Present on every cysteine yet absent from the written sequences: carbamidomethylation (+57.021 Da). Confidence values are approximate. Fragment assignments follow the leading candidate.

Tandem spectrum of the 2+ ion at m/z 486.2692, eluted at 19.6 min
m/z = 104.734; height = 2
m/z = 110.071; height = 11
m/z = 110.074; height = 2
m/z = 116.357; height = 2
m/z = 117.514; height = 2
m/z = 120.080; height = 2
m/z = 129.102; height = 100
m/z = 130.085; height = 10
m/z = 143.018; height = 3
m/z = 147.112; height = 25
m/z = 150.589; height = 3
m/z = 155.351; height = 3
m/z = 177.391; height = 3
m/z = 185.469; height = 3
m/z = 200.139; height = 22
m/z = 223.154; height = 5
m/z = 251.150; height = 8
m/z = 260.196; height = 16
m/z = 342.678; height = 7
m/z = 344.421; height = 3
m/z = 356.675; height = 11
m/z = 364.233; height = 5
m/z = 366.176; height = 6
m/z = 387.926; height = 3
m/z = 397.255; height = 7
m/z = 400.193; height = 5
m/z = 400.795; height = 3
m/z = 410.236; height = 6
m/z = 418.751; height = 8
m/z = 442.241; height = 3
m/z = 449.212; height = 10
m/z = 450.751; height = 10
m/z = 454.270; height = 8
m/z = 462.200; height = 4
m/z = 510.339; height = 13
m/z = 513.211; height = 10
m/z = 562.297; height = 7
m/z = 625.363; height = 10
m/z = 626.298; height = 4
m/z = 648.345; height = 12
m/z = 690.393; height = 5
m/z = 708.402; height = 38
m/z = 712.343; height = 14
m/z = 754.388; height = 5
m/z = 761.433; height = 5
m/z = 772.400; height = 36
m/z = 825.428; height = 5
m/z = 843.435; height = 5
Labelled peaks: 147.112 y1 +K, 260.196 y2 +I, 397.255 y3 +H, 510.339 y4 +L, 625.363 y5 +D, 772.400 y6 +M[+15.9949], 450.751 y7²⁺ +K, 200.139 b2 +AK, 462.200 b4 +M[+15.9949]D, 712.343 b6 +LH, 356.675 b6²⁺, 825.428 b7 +I, 129.102 y1-H2O, 130.085 y1-NH3, 708.402 y6-CH4SO, 754.388 y6-H2O, 418.751 y7-CH4SO²⁺, 442.241 y7-NH3²⁺, 648.345 b6-CH4SO, 761.433 b7-CH4SO, 454.270 precursor-CH4SO²⁺, 223.154 int(LH-CO), 251.150 int(LH), 364.233 int(LHI), 366.176 int(DLH), 513.211 int(M[+15.9949]DLH), 110.071 immonium H
Best candidate: AKM[+15.9949]DLHIK
P(correct): 99%
Modifications: oxidation on M3
Formula: C42H74N12O12S
Explained intensity: 83%
Cleavages seen: 7 of 7
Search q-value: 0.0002
Species: Flavobacterium johnsoniae

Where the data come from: The material is from Flavobacterium johnsoniae UW101. Sample details: strain: UW101; extract: SDS-PAGE gel bands, trypsin digest. Proteins were proteolysed with trypsin. Instrument = Orbitrap Fusion Lumos.